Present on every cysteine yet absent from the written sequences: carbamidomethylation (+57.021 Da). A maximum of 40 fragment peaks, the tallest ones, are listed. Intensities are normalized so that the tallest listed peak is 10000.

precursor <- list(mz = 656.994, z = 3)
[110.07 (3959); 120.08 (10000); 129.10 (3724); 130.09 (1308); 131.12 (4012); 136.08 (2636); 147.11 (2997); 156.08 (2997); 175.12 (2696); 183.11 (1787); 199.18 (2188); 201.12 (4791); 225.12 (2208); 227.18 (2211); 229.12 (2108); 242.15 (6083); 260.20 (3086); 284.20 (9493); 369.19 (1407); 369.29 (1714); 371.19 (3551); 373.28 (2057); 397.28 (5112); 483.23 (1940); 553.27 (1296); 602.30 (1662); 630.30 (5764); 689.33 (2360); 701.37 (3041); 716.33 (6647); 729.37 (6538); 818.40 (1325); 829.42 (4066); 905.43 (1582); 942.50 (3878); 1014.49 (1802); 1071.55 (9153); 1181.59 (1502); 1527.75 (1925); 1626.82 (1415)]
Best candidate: QITQHSVGNDAYTMYIK
ID confidence: 30%
Other possibilities: EVLQALYAHLDHSAHQH, 25%
Assigned peaks for the leading candidate: 110.07 [imm. H], 129.10 [y1-H2O], 130.09 [y1-NH3], 136.08 [imm. Y], 147.11 [y1], 225.12 [b2-NH3], 242.15 [b2], 260.20 [y2], 818.40 [y6]

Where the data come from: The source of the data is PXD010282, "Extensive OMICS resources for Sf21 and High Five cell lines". The study covers Spodoptera frugiperda and Trichoplusia ni. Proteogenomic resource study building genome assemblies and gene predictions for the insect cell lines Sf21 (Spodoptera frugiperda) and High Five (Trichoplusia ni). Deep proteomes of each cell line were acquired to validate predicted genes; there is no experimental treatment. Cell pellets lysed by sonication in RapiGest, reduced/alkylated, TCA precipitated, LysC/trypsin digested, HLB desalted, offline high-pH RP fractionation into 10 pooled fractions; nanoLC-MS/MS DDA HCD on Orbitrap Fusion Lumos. The sample: strain: Sf21; material: cells; extract: tryptic peptides, high pH reversed-phase prefractionated; method: MaxQuant Andromeda peak list, HCD FTMS. Protease used: trypsin. Where isotope peaks gave a fragment's charge, it was converted to its singly charged m/z.